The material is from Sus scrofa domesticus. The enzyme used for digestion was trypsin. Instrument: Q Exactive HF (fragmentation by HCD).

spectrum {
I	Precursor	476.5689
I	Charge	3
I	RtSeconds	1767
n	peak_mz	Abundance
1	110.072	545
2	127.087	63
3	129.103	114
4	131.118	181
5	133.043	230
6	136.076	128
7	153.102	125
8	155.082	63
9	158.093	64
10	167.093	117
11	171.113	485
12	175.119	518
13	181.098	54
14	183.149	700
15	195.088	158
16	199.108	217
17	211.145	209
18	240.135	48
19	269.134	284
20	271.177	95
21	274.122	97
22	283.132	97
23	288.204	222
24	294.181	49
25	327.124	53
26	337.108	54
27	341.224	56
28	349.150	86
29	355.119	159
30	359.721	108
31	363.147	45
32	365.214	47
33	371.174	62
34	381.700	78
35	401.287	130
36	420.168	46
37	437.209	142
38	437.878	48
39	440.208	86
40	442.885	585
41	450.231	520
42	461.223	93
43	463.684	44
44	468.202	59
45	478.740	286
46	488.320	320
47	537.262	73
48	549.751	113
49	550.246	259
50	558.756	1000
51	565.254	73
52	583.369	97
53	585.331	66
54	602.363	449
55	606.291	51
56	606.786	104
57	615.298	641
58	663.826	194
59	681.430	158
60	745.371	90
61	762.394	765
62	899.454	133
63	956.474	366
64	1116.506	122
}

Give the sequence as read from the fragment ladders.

Precursor: m/z 476.5689; charge: 3+; neutral mass: 1426.685 Da.

y series, reading in from the C-terminus, initial value water plus a proton (19.018):
y1 175.119: +156.101 = R
y2 288.204: +113.085 = L/I
y3 401.287: +113.083 = L/I
y4 488.320: +87.033 = S
y5 602.363: +114.043 = N
y6 762.394: +160.031 = C(+57.02)
y7 899.454: +137.060 = H
y8 956.474: +57.020 = G
y9 1116.506: +160.032 = C(+57.02)
MH+ - last y ion: 311.19 = a gap, not read here

Result: [gap 311.19]C[+57.0215]GHC[+57.0215]NSLLR, incomplete where a mass is shown. Mass does not tell L from I, so L stands for either.

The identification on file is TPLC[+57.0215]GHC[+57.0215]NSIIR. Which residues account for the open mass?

Gap 311.19 -> TPL (311.185)
Whole peptide: calculated 1426.681 Da, measured 1426.685.

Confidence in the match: secure, 99%
Matched peaks: y1 at 175.119, y2 at 288.204, y3 at 401.287, y4 at 488.320, y5 at 602.363, y6 at 762.394, y6 2+ at 381.700, y7 at 899.454, y7 2+ at 450.231, y8 at 956.474, y8 2+ at 478.740, y9 at 1116.506, y9 2+ at 558.756, y10 2+ at 615.298, y11 2+ at 663.826, y11 3+ at 442.885, b2 at 199.108, y1-NH3 at 158.093, y2-NH3 at 271.177, y5-NH3 at 585.331, y6-NH3 at 745.371, y9-H2O 2+ at 549.751, y9-NH3 2+ at 550.246, y10-H2O 2+ at 606.291, y10-NH3 2+ at 606.786, b2-H2O at 181.098, b3-H2O at 294.181, a2 at 171.113, int. GH-CO at 167.093, int. PL-CO at 183.149, int. GH at 195.088, int. PL at 211.145, int. LC[+57.0215] at 274.122, int. C[+57.0215]GH at 355.119, int. PLC[+57.0215] at 371.174, int. LC[+57.0215]GH at 468.202, int. PLC[+57.0215]GH at 565.254, imm. H at 110.072, imm. C(cam) at 133.043